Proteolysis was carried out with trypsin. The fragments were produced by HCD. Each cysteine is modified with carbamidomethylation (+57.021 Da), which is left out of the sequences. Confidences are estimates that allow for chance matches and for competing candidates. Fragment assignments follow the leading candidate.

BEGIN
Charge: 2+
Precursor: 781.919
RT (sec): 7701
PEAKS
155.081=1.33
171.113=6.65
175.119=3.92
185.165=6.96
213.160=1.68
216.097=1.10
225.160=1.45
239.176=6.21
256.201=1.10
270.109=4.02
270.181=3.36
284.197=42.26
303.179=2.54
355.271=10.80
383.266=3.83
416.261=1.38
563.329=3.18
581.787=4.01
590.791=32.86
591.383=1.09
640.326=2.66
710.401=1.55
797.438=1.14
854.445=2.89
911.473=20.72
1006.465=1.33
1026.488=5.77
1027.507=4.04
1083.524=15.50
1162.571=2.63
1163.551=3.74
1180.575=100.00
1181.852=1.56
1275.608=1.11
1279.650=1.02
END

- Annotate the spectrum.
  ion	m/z
y1 +R	175.119
y2 +Q	303.179
y3 +L	416.261
y4 +F	563.329
y5 +F	710.401
y6 +S	797.438
y7 +G	854.445
y8 +G	911.473
y10 +GD	1083.524
y11 +P	1180.575
y11++	590.791
y12 +V	1279.650
y12++	640.326
b2 +LG	171.113
b3 +L	284.197
b4 +V	383.266
y11-H2O	1162.571
y11-NH3	1163.551
y11-H2O++	581.787
a3	256.201
a4	355.271
int. PG	155.081
int. LV-CO	185.165
int. LV	213.160
int. PGD	270.109
int. GLV	270.181

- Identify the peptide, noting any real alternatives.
  LGLVPGDGGSFFLQR [firm]

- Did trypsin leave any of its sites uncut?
  It has none.

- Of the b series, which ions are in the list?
  b2, b3 and b4.

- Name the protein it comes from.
  3-hxdroxyacyl-CoA dehydrogenase (B9G79_05835, A0A1Z3N6K4, Bdellovibrio bacteriovorus), residues 148 to 162.

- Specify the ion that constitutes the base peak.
  Peak m/z 1180.575 -> y11: the last 11 residues (PGDGGSFFLQR), charge 1+.